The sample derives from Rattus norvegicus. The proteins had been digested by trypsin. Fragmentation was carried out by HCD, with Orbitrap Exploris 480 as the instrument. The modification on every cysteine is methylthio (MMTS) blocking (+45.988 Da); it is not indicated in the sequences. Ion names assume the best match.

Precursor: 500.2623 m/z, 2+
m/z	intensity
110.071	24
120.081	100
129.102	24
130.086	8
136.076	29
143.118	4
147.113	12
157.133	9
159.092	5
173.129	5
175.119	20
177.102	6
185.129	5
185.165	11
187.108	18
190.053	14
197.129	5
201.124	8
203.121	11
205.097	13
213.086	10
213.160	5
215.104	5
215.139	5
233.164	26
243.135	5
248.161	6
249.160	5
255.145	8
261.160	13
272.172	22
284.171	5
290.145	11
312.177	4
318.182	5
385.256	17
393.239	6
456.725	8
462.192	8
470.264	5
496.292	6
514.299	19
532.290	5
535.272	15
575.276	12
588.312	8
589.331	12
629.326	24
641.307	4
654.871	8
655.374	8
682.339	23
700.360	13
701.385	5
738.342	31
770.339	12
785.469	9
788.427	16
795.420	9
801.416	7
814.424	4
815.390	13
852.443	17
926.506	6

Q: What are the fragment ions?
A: [(147.113, "y1 +K"), (248.161, "y2 +T"), (535.272, "y5 +SAE"), (682.339, "y6 +F"), (795.420, "y7 +L"), (852.443, "y8 +G"), (205.097, "b2 +FG"), (318.182, "b3 +L"), (129.102, "y1-H2O"), (130.086, "y1-NH3"), (177.102, "a2"), (120.081, "F immonium")]

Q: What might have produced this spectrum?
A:
1. FGLFSAETK | 0.99

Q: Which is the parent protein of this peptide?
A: Phosphatidylinositol 4-kinase alpha (Pi4ka, O08662), residues 1258 to 1266; the same sequence is also encoded elsewhere (other genes: 1).

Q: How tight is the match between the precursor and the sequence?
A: Theoretical m/z = 500.2609, thus error = +2.7 ppm.